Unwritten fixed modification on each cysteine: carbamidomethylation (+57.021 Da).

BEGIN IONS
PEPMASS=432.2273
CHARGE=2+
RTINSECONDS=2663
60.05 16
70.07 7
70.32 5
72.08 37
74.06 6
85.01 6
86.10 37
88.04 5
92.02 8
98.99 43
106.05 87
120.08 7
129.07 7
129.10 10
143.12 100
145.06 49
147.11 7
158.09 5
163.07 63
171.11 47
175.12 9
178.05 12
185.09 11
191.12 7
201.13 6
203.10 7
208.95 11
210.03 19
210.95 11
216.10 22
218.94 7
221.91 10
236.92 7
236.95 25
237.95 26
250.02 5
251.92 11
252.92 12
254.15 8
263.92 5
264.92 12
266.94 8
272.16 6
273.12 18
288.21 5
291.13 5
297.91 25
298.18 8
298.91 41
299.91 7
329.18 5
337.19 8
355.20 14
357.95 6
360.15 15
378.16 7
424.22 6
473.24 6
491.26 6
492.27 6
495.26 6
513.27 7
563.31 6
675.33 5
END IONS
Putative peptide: AVTTLSGAGS (prob. 99%)
Modifications: none
Calculated mass: 862.4396 Da
Precursor mass error: +0.5 ppm
Matched intensity: 58%
Bonds covered: 6 of 9
Precursor neutral mass: 862.440 Da
Order not fixed by the main ion series: A1-V2, T4-L5, G7-A8
Peak annotations: 60.05 is immonium S, 72.08 is immonium V, 74.06 is immonium T, 86.10 is immonium L/I, 88.04 is y_1-H2O, 106.05 is y_1, 129.07 is internal GA, 143.12 is a_2, 145.06 is y_2-H2O, 163.07 is y_2, 171.11 is b_2, 185.09 is internal TT-H2O, 201.13 is internal VT, 203.10 is internal TT, 216.10 is y_3-H2O, 254.15 is b_3-H2O, 272.16 is b_3, 273.12 is y_4-H2O, 291.13 is y_4, 329.18 is internal LSGA, 355.20 is b_4-H2O, 360.15 is y_5-H2O, 378.16 is y_5, 473.24 is y_6-H2O, 675.33 is y_8-H2O

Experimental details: Proteolysis was carried out with trypsin. Spectrometer: Q Exactive.